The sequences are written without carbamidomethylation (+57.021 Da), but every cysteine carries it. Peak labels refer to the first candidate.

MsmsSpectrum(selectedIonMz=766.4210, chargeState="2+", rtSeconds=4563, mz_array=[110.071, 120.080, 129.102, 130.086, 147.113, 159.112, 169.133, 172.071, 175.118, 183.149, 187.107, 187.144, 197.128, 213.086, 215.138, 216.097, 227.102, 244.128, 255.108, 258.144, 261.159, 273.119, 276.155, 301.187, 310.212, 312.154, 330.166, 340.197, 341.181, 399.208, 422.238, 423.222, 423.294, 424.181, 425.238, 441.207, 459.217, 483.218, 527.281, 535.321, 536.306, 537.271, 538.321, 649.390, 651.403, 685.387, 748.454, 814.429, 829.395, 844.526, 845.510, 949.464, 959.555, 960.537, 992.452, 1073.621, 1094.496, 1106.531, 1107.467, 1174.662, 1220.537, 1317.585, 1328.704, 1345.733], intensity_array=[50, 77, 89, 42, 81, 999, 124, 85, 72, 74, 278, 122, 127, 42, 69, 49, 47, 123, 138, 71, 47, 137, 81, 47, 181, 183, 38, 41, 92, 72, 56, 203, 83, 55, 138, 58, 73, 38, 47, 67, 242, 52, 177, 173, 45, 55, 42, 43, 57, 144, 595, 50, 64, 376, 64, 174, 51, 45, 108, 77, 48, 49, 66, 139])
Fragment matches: imm. F = 120.080; y1-H2O+ = 129.102; y1-NH3+ = 130.086; y1+ = 147.113; a2+ = 159.112; int PV-CO = 169.133; int GN = 172.071; b2+ = 187.107; int TI-CO = 187.144; int PV = 197.128; int DP = 213.086; int TI = 215.138; int NT = 216.097; b3+ = 244.128; int GNT-H2O = 255.108; y2-H2O+ = 258.144; int LF = 261.159; int GNT = 273.119; y2+ = 276.155; int PVI = 310.212; int DPV = 312.154; int TID = 330.166; y3+ = 423.222; int PVIL = 423.294; int IDPV = 425.238; b5-H2O+ = 441.207; b5+ = 459.217; y4+ = 536.306; y5+ = 649.390; y6+ = 748.454; y7+ = 845.510; y8+ = 960.537; y9+ = 1073.621; y10+ = 1174.662; y12-NH3+ = 1328.704; y12+ = 1345.733
Candidates, best first:
1. SVGNTIDPVILFQ[+0.9840]K (confident)
Mods: deamidation on Q13 | Chemical formula: C70H114N16O22 | Explained intensity: 76% | Protein match: Microtubule-associated protein 1B (MAP1B, P46821) | Protein positions: 401-414 | Protein's organism: Homo sapiens | Measured neutral mass: 1530.827 Da

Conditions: This sample is of Homo sapiens origin. Sample conditions: clinical group: histologically normal; time: adult; material: spinal cord; extract: basic reversed-phase peptide fractionation; method: basic reversed-phase fractionation, LTQ Orbitrap Elite; fraction: 21. Enzyme: trypsin. Fragmentation | HCD.